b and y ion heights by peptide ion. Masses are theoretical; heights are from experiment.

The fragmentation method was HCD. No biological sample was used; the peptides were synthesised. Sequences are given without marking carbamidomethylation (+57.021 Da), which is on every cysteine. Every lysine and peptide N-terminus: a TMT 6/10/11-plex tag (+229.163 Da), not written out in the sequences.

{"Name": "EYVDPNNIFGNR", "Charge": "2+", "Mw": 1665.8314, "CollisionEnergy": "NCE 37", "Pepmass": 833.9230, "ions": [[175.119,8.0,"y1+"],[346.183,3.0,"y3+"],[359.213,21.0,"b1+"],[493.252,4.0,"y4+"],[522.276,15.0,"b2+"],[606.336,2.0,"y5+"],[621.345,10.0,"b3+"],[720.379,2.0,"y6+"],[736.371,60.0,"b4+"],[834.422,26.0,"y7+"],[931.474,100.0,"y8+"],[947.467,4.0,"b6+"],[1046.501,4.0,"y9+"],[1061.510,8.0,"b7+"],[1145.570,2.0,"y10+"],[1174.594,2.0,"b8+"],[1308.633,4.0,"y11+"]]}

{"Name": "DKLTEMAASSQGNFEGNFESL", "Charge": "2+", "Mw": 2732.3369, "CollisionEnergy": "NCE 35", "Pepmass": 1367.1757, "ions": [[345.197,46.0,"b1+"],[702.455,26.0,"b2+"],[746.908,16.0,"b10++"],[795.352,12.0,"y7+"],[810.937,36.0,"b11++"],[815.539,30.0,"b3+"],[839.448,48.0,"b12++"],[896.469,100.0,"b13++"],[916.587,22.0,"b4+"],[970.003,49.0,"b14++"],[1034.525,64.0,"b15++"],[1045.629,64.0,"b5+"],[1063.035,29.0,"b16++"],[1120.057,55.0,"b17++"],[1176.670,66.0,"b6+"],[1193.591,16.0,"b18++"],[1247.707,85.0,"b7+"],[1258.112,18.0,"b19++"],[1318.744,81.0,"b8+"],[1405.776,49.0,"b9+"],[1492.808,18.0,"b10+"],[1620.867,23.0,"b11+"]]}

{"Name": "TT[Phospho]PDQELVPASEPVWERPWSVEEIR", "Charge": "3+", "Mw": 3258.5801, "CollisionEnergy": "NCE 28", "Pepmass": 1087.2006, "ions": [[175.119,6.0,"y1+"],[288.203,15.0,"y2+"],[331.218,4.0,"b1+"],[417.246,3.0,"y3+"],[512.232,52.0,"b2+"],[586.315,8.0,"y9++"],[724.312,11.0,"b4+"],[732.389,1.0,"y6+"],[841.936,20.0,"y13++"],[852.370,1.0,"b5+"],[949.973,1.0,"y15++"],[981.413,3.0,"b6+"],[1015.521,3.0,"y8+"],[1034.018,17.0,"y17++"],[1083.553,4.0,"y18++"],[1094.497,3.0,"b7+"],[1123.041,2.0,"b17++"],[1140.095,5.0,"y19++"],[1193.565,8.0,"b8+"],[1204.616,3.0,"y20++"],[1268.645,18.0,"y21++"],[1374.685,100.0,"y23++"],[1486.699,5.0,"b23++"],[1543.241,2.0,"b24++"],[1577.730,3.0,"b12+"]]}

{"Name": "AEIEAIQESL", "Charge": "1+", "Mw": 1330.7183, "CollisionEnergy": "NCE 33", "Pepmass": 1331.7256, "ions": [[301.207,10.0,"b1+"],[430.250,41.0,"b2+"],[543.334,26.0,"b3+"],[672.377,75.0,"b4+"],[743.414,100.0,"b5+"],[856.498,54.0,"b6+"],[984.556,29.0,"b7+"],[1113.599,20.0,"b8+"],[1200.631,7.0,"b9+"]]}

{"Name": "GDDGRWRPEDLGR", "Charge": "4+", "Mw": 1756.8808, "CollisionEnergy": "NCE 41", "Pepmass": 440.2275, "ions": [[175.119,57.0,"y1+"],[232.140,30.0,"y2+"],[287.192,15.0,"b1+"],[343.677,11.0,"y6++"],[345.224,100.0,"y3+"],[365.688,21.0,"b5++"],[395.548,4.0,"y9+++"],[402.219,82.0,"b2+"],[414.555,54.0,"y10+++"],[421.728,12.0,"y7++"],[452.897,9.0,"y11+++"],[458.727,6.0,"b6++"],[460.251,33.0,"y4+"],[471.895,9.0,"b10+++"],[514.767,52.0,"y8++"],[517.246,91.0,"b3+"],[574.267,9.0,"b4+"],[585.304,3.0,"b8++"],[589.294,21.0,"y5+"],[686.347,50.0,"y6+"],[916.447,3.0,"b6+"]]}

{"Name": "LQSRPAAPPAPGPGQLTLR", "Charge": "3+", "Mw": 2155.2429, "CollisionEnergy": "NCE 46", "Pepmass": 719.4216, "ions": [[175.119,100.0,"y1+"],[288.203,20.0,"y2+"],[343.254,62.0,"b1+"],[357.727,30.0,"b4++"],[389.251,19.0,"y3+"],[392.737,13.0,"y7++"],[406.253,9.0,"b5++"],[421.248,3.0,"y8++"],[441.772,24.0,"b6++"],[469.775,20.0,"y9++"],[471.313,66.0,"b2+"],[477.290,47.0,"b7++"],[502.335,15.0,"y4+"],[525.817,56.0,"b8++"],[558.345,22.0,"b3+"],[574.343,37.0,"b9++"],[602.346,9.0,"y12++"],[609.861,48.0,"b10++"],[630.393,8.0,"y5+"],[658.388,4.0,"b11++"],[686.899,30.0,"b12++"],[687.415,41.0,"y6+"],[714.446,10.0,"b4+"],[763.936,6.0,"b14++"],[784.468,25.0,"y7+"],[827.965,7.0,"b15++"],[841.489,36.0,"y8+"],[843.476,5.0,"y17++"],[882.536,7.0,"b6+"],[907.505,2.0,"y18++"],[938.542,60.0,"y9+"],[953.573,14.0,"b7+"],[991.573,4.0,"b18++"],[1009.579,14.0,"y10+"],[1106.632,27.0,"y11+"],[1203.684,23.0,"y12+"],[1218.716,8.0,"b10+"],[1274.722,3.0,"y13+"],[1345.759,3.0,"y14+"],[1442.811,9.0,"y15+"],[1469.843,3.0,"b13+"]]}

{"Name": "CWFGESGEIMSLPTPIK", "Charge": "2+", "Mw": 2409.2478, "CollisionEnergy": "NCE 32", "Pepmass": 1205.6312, "ions": [[376.276,63.0,"y1+"],[390.201,23.0,"b1+"],[576.280,19.0,"b2+"],[586.413,85.0,"y3+"],[687.460,6.0,"y4+"],[723.349,21.0,"b3+"],[780.370,7.0,"b4+"],[784.513,100.0,"y5+"],[897.597,12.0,"y6+"],[909.413,20.0,"b5+"],[984.629,13.0,"y7+"],[996.445,9.0,"b6+"],[1115.670,11.0,"y8+"],[1182.509,17.0,"b8+"],[1228.754,5.0,"y9+"],[1295.593,13.0,"b9+"],[1426.633,5.0,"b10+"],[1501.850,3.0,"y12+"],[1513.665,8.0,"b11+"],[1626.749,5.0,"b12+"]]}

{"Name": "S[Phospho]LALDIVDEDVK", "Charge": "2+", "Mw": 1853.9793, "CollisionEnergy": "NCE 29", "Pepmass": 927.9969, "ions": [[376.276,72.0,"y1+"],[397.169,42.0,"b1+"],[475.344,100.0,"y2+"],[510.253,7.0,"b2+"],[581.290,28.0,"b3+"],[590.371,23.0,"y3+"],[694.374,27.0,"b4+"],[719.414,57.0,"y4+"],[809.401,47.0,"b5+"],[834.441,49.0,"y5+"],[922.485,23.0,"b6+"],[933.509,37.0,"y6+"],[1021.553,15.0,"b7+"],[1046.593,56.0,"y7+"],[1136.580,17.0,"b8+"],[1161.620,33.0,"y8+"],[1265.623,4.0,"b9+"],[1274.704,18.0,"y9+"],[1345.741,23.0,"y10+"],[1380.650,19.0,"b10+"],[1458.825,18.0,"y11+"],[1479.718,7.0,"b11+"]]}

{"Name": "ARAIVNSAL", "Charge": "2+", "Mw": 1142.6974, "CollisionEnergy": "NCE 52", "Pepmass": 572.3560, "ions": [[132.102,100.0,"y1+"],[203.139,28.9,"y2+"],[301.207,57.9,"b1+"],[321.218,47.4,"b4++"],[370.753,23.7,"b5++"],[427.774,39.5,"b6++"],[457.308,79.0,"b2+"],[471.290,5.3,"b7++"],[528.346,26.3,"b3+"],[641.430,21.1,"b4+"],[740.498,10.5,"b5+"],[854.541,10.5,"b6+"]]}

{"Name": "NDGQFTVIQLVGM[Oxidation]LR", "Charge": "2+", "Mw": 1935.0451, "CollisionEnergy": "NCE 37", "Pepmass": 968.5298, "ions": [[175.119,31.0,"y1+"],[288.203,18.0,"y2+"],[344.213,28.0,"b1+"],[459.240,100.0,"b2+"],[492.260,6.0,"y4+"],[516.262,16.0,"b3+"],[591.328,3.0,"y5+"],[644.320,39.0,"b4+"],[704.412,3.0,"y6+"],[791.389,26.0,"b5+"],[832.471,4.0,"y7+"],[892.436,31.0,"b6+"],[945.555,6.0,"y8+"],[991.505,50.0,"b7+"],[1044.623,3.0,"y9+"],[1104.589,33.0,"b8+"],[1145.671,4.0,"y10+"],[1232.647,26.0,"b9+"],[1292.740,3.0,"y11+"],[1345.731,13.0,"b10+"],[1444.800,9.0,"b11+"],[1477.820,6.0,"y13+"],[1501.821,5.0,"b12+"],[1761.941,2.0,"b14+"]]}

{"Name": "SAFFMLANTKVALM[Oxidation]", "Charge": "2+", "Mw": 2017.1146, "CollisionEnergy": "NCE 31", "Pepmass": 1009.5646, "ions": [[279.137,4.2,"y2+"],[317.202,16.7,"b1+"],[388.239,20.8,"b2+"],[535.308,33.3,"b3+"],[682.376,29.2,"b4+"],[785.447,54.2,"b10++"],[806.501,4.2,"y5+"],[813.417,33.3,"b5+"],[834.981,79.2,"b11++"],[870.500,100.0,"b12++"],[907.548,4.2,"y6+"],[926.501,29.2,"b6+"],[927.042,95.8,"b13++"],[997.538,16.7,"b7+"],[1021.591,8.3,"y7+"],[1092.628,12.5,"y8+"],[1111.581,4.2,"b8+"],[1205.713,8.3,"y9+"],[1212.628,4.2,"b9+"]]}

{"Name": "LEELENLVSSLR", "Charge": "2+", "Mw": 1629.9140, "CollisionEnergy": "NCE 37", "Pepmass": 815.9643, "ions": [[175.119,74.0,"y1+"],[288.203,12.0,"y2+"],[343.254,55.0,"b1+"],[375.235,9.0,"y3+"],[462.267,20.0,"y4+"],[472.297,52.0,"b2+"],[561.336,12.0,"y5+"],[601.339,63.0,"b3+"],[674.420,13.0,"y6+"],[714.424,43.0,"b4+"],[788.462,47.0,"y7+"],[843.466,60.0,"b5+"],[917.505,27.0,"y8+"],[957.509,100.0,"b6+"],[1030.589,44.0,"y9+"],[1070.593,60.0,"b7+"],[1159.632,39.0,"y10+"],[1169.661,28.0,"b8+"],[1256.694,11.0,"b9+"],[1288.674,63.0,"y11+"],[1343.726,4.0,"b10+"]]}

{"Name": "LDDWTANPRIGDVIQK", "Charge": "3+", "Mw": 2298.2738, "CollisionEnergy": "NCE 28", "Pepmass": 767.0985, "ions": [[343.254,12.0,"b1+"],[376.276,18.0,"y1+"],[458.281,23.0,"b2+"],[504.334,11.0,"y2+"],[573.308,52.0,"b3+"],[617.418,7.0,"y3+"],[627.890,11.0,"y9++"],[649.838,7.0,"b9++"],[684.912,4.0,"y10++"],[706.380,3.0,"b10++"],[716.487,56.0,"y4+"],[720.430,4.0,"y11++"],[759.387,5.0,"b4+"],[770.954,8.0,"y12++"],[792.404,100.0,"b12++"],[841.939,3.0,"b13++"],[863.994,52.0,"y13++"],[888.535,6.0,"y6+"],[898.481,3.0,"b14++"],[921.507,21.0,"y14++"],[931.472,3.0,"b6+"],[962.510,3.0,"b15++"],[979.021,8.0,"y15++"],[1001.619,4.0,"y7+"],[1045.515,7.0,"b7+"]]}